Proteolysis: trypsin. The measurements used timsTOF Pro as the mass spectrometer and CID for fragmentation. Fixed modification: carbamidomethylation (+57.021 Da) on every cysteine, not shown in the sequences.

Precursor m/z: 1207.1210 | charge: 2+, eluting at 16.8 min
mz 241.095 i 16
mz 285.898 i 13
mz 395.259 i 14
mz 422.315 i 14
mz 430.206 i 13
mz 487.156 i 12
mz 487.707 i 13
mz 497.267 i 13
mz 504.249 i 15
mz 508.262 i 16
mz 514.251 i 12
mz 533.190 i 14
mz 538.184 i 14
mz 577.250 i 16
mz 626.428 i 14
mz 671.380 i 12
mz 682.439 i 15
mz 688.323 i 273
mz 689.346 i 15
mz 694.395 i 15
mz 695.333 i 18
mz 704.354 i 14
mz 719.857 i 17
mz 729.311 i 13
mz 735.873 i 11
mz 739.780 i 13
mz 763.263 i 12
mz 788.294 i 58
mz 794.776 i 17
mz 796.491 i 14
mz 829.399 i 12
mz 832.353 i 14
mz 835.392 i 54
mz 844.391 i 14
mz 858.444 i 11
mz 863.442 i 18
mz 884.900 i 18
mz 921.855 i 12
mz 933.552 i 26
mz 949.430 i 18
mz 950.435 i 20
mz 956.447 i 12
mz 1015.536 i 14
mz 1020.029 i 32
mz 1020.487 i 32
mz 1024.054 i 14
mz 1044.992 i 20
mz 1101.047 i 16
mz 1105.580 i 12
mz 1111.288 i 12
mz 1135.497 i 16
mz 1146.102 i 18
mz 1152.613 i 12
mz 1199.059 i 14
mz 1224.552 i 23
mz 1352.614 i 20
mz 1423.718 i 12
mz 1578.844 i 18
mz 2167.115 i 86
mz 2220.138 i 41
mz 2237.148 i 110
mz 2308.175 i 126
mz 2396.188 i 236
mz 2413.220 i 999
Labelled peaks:
y(5)	504.249
y(7) +PS	688.323
y(8) +F	835.392
y(9) +N	949.430
y(10) +A	1020.487
y(12) +GF	1224.552
y(14) +GA	1352.614
y(22)++	1101.047
b(7)	682.439
b(8) +N	796.491
b(9) +H	933.552
b(16)	1578.844
b(17)++ +F	863.442
b(22)	2237.148
b(23) +A	2308.175
b(4)-H2O	395.259
b(22)-NH3	2220.138
b(23)-NH3++	1146.102
prec	2413.220
int(ANFP)	430.206
y(9) isotope	950.435
Assignment: VLLSVLGNHQGAGFANFPSQQAAS (prob. 0.90)
Chemical formula: C107H165N31O33 | Error: +3.7 ppm | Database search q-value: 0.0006 | Termini: one end was not made by the enzyme | Order taken from the database: V1-L2, L3-G7, G11-A12, G13-F14, P18-S19, Q20-A22